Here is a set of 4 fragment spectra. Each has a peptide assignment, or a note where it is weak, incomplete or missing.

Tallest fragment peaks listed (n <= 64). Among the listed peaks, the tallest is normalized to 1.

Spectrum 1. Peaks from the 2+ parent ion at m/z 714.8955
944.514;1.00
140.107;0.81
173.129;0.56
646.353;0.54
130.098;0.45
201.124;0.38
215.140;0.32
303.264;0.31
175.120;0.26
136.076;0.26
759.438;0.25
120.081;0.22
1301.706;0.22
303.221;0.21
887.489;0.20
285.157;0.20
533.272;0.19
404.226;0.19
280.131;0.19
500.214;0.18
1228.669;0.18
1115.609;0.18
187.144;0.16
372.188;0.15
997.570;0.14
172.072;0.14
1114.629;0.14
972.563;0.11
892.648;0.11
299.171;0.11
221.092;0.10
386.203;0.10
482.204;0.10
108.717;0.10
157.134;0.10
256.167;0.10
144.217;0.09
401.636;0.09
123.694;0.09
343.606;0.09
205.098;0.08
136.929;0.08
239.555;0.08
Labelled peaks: y1 +R at 175.120 | y3 +TQ at 404.226 | y4 +E at 533.272 | y5 +L at 646.353 | y6 +I at 759.438 | y7 +Q at 887.489 | y8 +G at 944.514 | y10 +GL at 1114.629 | y11 +N at 1228.669 | b2 +SI at 201.124 | b4 +NG at 372.188 | a2 at 173.129 | int. NG at 172.072 | int. ING at 285.157 | int. LGQ at 299.171
Possible identities:
#1 SINGLGQILETQR - very strong, 99%
Elemental formula: C60H105N19O21
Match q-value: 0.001

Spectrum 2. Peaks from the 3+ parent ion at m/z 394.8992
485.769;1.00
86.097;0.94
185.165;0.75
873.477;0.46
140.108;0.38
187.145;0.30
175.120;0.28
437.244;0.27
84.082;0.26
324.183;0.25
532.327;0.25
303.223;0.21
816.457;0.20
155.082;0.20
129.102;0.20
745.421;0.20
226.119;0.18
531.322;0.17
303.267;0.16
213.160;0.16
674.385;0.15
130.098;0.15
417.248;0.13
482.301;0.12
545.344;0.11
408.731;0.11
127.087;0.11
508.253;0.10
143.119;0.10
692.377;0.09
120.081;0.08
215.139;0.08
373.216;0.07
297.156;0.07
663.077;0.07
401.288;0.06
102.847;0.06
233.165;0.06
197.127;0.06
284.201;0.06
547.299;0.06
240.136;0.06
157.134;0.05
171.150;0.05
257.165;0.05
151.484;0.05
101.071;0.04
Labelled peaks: y1 +R at 175.120 | y3 +IE at 417.248 | y4 +K at 545.344 | y5 +E at 674.385 | y6 +A at 745.421 | y6++ at 373.216 | y7 +A at 816.457 | y7++ at 408.731 | y8 +G at 873.477 | y8++ at 437.244 | y9++ +P at 485.769 | y9+++ at 324.183 | b2 +VI at 213.160 | a2 at 185.165 | int. PG-CO at 127.087 | int. PG at 155.082 | int. PGA at 226.119 | int. PGAA at 297.156 | immonium K-NH3 at 84.082 | immonium L/I at 86.097
Possible identities:
#1 VIPGAAEKIER - very strong, 99%
Elemental formula: C52H91N15O16
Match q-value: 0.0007

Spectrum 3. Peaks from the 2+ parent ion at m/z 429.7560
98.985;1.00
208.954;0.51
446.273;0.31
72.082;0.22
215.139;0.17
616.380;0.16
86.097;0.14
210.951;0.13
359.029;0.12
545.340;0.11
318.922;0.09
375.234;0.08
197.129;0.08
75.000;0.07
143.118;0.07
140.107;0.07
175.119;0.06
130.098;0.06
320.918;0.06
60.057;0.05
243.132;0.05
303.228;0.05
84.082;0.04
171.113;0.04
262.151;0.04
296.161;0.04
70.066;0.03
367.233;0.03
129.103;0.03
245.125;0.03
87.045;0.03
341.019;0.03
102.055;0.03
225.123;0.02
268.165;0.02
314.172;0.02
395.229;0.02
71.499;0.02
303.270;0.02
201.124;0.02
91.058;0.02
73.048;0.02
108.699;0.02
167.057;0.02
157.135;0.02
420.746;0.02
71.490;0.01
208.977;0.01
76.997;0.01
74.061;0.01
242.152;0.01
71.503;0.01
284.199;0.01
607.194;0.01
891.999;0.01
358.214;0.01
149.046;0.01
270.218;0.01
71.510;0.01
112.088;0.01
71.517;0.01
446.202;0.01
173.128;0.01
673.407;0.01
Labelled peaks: y1 +R at 175.119 | y2 +S at 262.151 | y4 +LA at 446.273 | y5 +V at 545.340 | y6 +A at 616.380 | b2 +LE at 243.132 | b3 +A at 314.172 | y2-NH3 at 245.125 | b2-H2O at 225.123 | b3-H2O at 296.161 | b4-H2O at 395.229 | a2 at 215.139 | parent-H2O++ at 420.746 | int. AVL at 284.199 | immonium V at 72.082 | immonium L/I at 86.097 | immonium E at 102.055 | immonium R-NH3 at 112.088
Possible identities:
#1 LEAVLASR - moderate, 70%
#2 something unlisted - very weak, 30%

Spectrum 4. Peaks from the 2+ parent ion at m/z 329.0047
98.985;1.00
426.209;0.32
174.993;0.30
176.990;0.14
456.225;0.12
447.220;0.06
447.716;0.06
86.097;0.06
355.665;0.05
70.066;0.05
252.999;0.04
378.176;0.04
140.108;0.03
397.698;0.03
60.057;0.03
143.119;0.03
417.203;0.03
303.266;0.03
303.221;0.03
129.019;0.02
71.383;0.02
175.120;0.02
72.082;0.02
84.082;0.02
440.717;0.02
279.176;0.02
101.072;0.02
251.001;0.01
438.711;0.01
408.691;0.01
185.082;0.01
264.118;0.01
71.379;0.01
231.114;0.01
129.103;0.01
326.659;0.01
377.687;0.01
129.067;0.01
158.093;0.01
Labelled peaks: no ion series assigned
Possible identities: none found

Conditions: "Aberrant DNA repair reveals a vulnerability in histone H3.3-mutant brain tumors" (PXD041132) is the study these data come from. Material from Homo sapiens was analysed. Digestion: trypsin. The measurements used Q Exactive HF as the mass spectrometer and HCD for fragmentation.